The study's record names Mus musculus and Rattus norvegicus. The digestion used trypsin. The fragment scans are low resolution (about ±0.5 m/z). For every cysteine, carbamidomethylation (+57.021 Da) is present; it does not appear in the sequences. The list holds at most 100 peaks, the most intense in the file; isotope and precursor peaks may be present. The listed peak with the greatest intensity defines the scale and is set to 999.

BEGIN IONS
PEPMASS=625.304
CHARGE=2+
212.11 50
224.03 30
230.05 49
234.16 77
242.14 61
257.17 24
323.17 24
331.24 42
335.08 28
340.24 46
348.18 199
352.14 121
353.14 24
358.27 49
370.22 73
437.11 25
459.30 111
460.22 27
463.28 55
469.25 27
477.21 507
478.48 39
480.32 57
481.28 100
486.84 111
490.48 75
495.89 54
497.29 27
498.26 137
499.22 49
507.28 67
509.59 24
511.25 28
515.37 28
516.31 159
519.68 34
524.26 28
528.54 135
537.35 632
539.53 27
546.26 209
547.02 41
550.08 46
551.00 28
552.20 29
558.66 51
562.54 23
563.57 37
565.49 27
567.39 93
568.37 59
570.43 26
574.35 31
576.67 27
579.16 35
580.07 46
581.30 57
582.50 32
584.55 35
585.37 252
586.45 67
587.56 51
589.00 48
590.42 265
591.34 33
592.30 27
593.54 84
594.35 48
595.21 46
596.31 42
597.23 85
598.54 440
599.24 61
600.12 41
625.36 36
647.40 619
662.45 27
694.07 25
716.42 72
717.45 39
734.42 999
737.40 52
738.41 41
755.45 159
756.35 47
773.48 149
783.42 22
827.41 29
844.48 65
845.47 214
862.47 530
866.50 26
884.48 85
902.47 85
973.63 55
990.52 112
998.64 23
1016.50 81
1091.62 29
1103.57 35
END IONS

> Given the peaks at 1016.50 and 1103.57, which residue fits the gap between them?
The match is serine (S): gap 87.07, residue mass 87.03.

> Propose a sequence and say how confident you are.
GTTQQSGIENSK [99%]

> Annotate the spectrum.
y2 234.16
b3-H2O 242.14
y3-NH3 331.24
y3 348.18
b4-H2O 370.22
y4-H2O 459.30
y4 477.21
y9-H2O++ 486.84
b5-H2O 498.26
b5 516.31
y10-H2O++ 537.35
y10++ 546.26
b6-H2O 585.37
b6-H2O isotope 586.45
y5 590.42
y5 isotope 591.34
y6 647.40
y7-H2O 716.42
y7 734.42
b8-H2O 755.45
b8 773.48
y8-H2O 844.48
y8-NH3 845.47
y8 862.47
b9-H2O 884.48
b9 902.47
y9 990.52
b10 1016.50
y10 1091.62
b11 1103.57

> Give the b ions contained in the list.
b5, b8, b9, b10 and b11.